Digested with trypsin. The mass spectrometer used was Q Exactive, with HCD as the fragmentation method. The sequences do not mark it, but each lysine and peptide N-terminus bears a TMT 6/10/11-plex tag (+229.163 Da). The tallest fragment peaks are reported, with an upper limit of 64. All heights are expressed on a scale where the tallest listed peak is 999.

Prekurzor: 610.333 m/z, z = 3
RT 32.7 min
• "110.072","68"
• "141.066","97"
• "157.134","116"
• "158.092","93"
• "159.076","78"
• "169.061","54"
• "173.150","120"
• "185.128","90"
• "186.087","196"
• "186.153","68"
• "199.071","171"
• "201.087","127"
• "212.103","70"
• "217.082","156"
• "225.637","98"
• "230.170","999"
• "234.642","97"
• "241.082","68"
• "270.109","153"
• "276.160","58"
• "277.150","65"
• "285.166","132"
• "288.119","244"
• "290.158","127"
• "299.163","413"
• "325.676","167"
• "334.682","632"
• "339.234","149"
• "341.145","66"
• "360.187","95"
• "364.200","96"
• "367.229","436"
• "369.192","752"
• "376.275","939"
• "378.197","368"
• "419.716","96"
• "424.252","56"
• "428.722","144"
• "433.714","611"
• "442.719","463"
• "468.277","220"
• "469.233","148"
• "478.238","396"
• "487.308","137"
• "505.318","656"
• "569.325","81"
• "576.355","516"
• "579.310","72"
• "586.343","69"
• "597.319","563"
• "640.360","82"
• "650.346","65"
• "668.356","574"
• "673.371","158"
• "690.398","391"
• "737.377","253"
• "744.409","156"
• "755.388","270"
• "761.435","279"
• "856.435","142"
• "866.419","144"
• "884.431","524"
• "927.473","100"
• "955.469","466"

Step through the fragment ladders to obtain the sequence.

With a charge of 3+, the precursor at m/z 610.333 amounts to 1827.977 Da as a neutral molecule.

Series: y; read from: C-terminus; start: water plus a proton (19.018):
y1 376.275: +357.257 = K(+229.16)
y2 505.318: +129.043 = E
y3 576.355: +71.037 = A
y4 690.398: +114.043 = N
y5 761.435: +71.037 = A
MH+ minus the last y ion: 1067.55 = an unread stretch

Starting from a proton (1.007), the b series reads from the N-terminus:
b1 367.229: +366.222 = H with the terminal +229.16
b2 468.277: +101.048 = T
b3 597.319: +129.042 = E
b4 668.356: +71.037 = A
b5 755.388: +87.032 = S
b6 884.431: +129.043 = E
b7 955.469: +71.038 = A

Joining the ladders at b 955.469 and y 761.435: 113.09 = L/I

The peptide assignment is HTEASEALANAEK, for which the calculated mass is 1827.973 Da. Caveat: nothing in these steps tells L from I.

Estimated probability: 99%
Marked peaks:
immonium H 110.07
internal AS-18 141.07
internal AL-28 157.13
internal AN-28 158.09
internal AS 159.08
internal AL 185.13
internal AN 186.09
internal SE-18 199.07
internal EA 201.09
internal SE 217.08
b2-18(2+) 225.64
tag ion 230.17
b2(2+) 234.64
internal EAS-18 270.11
internal EAS 288.12
b3-18(2+) 290.16
b3(2+) 299.16
b4-18(2+) 325.68
b4(2+) 334.68
a1 339.23
b1 367.23
b5-18(2+) 369.19
y1 376.28
b5(2+) 378.20
b6-18(2+) 433.71
b6(2+) 442.72
b2 468.28
b7-18(2+) 469.23
b7(2+) 478.24
y2-18 487.31
y2 505.32
a3 569.33
y3 576.36
b3-18 579.31
b3 597.32
a4 640.36
b4-18 650.35
b4 668.36
y4-17 673.37
y4 690.40
b5-18 737.38
y5-17 744.41
b5 755.39
y5 761.44
a6 856.44
b6-18 866.42
b6 884.43
a7 927.47
b7 955.47